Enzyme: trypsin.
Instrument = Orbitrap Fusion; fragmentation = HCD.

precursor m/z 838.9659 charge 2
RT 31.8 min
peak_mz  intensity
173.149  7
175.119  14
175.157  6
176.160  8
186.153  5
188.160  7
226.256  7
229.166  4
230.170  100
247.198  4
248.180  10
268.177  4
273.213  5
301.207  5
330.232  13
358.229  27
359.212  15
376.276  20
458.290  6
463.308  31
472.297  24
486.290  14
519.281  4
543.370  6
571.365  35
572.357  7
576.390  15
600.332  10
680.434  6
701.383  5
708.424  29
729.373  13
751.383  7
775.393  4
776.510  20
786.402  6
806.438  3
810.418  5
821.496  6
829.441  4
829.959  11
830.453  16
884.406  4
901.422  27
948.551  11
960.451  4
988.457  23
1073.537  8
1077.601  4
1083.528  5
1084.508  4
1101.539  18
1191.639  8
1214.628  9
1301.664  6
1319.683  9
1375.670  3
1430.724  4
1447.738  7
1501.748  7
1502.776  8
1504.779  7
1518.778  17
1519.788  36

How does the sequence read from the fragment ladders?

With m/z 838.9659 and charge 2+, the precursor has a neutral mass of 1675.917 Da.

y series, C-terminal residue first, counted from water plus a proton (19.018):
y1 376.276: +357.258 = K(+229.16)
y2 463.308: +87.032 = S
y3 576.390: +113.082 = L/I
y5 776.510: +200.120 = a gap (could be L/I + S, or T + V, in either order)
y7 948.551: +172.041 = a gap (could be D + G, in either order)
y8 1077.601: +129.050 = E
y9 1191.639: +114.038 = N
y10 1319.683: +128.044 = Q
Taking the last y ion from MH+ leaves 357.24 = Q with the terminal +229.16

b ladder (N-terminus first), start = proton (1.007):
b1 358.229: +357.222 = Q with the terminal +229.16
b2 486.290: +128.061 = Q
b3 600.332: +114.042 = N
b4 729.373: +129.041 = E
b5 786.402: +57.029 = G
b6 901.422: +115.020 = D
b7 988.457: +87.035 = S
b8 1101.539: +113.082 = L/I
b9 1214.628: +113.089 = L/I
b10 1301.664: +87.036 = S
MH+ - H2O - last b ion: 357.25 = K(+229.16)

Spectrum assigned to (tmt)-QQNEGDSIISK(tmt) (calc. 1675.915 Da). The mass differences alone cannot distinguish L from I.

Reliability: secure
Identified fragments:
- intact tag, 230.170
- a1, 330.232
- b1, 358.229
- y1, 376.276
- a2, 458.290
- y2, 463.308
- b2, 486.290
- y3, 576.390
- b3, 600.332
- a4, 701.383
- b4, 729.373
- y5, 776.510
- b5, 786.402
- parent-H2O(2+), 829.959
- parent-NH3(2+), 830.453
- b6-NH3, 884.406
- b6, 901.422
- y7, 948.551
- b7, 988.457
- a8, 1073.537
- y8, 1077.601
- b8-H2O, 1083.528
- b8-NH3, 1084.508
- b8, 1101.539
- y9, 1191.639
- b9, 1214.628
- b10, 1301.664
- y10, 1319.683